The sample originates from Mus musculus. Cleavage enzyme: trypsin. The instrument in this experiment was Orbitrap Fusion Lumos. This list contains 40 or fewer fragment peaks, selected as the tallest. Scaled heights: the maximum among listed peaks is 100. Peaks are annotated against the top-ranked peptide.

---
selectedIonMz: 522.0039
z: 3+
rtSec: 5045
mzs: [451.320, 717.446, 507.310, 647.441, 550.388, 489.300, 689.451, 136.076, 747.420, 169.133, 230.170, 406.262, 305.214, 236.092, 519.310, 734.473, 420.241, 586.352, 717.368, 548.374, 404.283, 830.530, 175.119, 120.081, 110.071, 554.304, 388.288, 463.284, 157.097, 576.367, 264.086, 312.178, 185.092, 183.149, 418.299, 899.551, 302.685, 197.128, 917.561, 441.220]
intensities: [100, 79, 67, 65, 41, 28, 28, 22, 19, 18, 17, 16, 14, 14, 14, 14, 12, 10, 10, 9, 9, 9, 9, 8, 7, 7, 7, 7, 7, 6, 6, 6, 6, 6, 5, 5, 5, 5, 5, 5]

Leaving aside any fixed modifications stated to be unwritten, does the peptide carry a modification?
Yes, it has a TMTpro tag on the N-terminus and a TMTpro tag on K9.

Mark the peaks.
y_1 at 451.320; b_4 at 717.446; b_2 at 507.310; y_3 at 647.441; y_2 at 550.388; b_2-H2O at 489.300; a_4 at 689.451; int PV-CO at 169.133; b_1 at 406.262; whole tag at 305.214; y_4 at 734.473; b_3-H2O at 586.352; b_5 at 830.530; int SP-CO at 157.097; a_3 at 576.367; int SP at 185.092; b_6-H2O at 899.551; int PV at 197.128; b_6 at 917.561

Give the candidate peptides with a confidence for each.
(+304.21)-TTPLLSPVK(+304.21) - confident, 99%

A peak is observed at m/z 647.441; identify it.
The signal at m/z 647.441 is annotated y_3: the last 3 residues (PVK), charge 1+.

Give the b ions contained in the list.
b1, b2, b4, b5 and b6.